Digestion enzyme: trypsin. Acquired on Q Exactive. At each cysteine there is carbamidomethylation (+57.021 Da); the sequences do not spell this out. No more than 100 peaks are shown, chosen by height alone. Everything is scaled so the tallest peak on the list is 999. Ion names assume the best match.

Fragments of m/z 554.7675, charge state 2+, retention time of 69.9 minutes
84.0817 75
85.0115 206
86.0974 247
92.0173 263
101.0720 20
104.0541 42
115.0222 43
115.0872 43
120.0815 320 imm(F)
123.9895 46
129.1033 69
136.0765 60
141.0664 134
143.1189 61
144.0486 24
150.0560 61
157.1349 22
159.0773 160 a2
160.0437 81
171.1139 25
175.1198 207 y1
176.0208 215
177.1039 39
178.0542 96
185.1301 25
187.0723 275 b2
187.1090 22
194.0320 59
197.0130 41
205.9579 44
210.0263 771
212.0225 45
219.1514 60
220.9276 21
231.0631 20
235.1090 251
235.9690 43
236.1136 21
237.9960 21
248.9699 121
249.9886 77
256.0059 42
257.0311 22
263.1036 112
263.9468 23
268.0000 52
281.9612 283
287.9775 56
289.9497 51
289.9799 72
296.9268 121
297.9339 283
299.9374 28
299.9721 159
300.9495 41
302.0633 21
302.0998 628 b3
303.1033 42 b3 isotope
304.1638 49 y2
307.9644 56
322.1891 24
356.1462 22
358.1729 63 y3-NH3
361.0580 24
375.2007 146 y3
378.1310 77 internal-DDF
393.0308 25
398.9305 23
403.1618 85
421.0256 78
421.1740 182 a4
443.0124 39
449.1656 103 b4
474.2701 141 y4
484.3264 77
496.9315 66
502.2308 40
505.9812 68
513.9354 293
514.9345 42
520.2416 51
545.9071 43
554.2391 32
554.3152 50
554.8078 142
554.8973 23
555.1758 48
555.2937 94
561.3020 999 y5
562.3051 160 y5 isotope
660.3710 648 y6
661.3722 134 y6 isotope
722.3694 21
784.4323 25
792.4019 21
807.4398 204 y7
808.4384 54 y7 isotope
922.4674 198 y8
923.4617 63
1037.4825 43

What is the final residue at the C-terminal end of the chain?
Arginine (R).

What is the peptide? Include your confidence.
1. ADDFVSVAER (prob. 99%)

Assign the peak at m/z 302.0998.
Ion b3 is the peak at m/z 302.0998: the first 3 residues (ADD), charge 1+.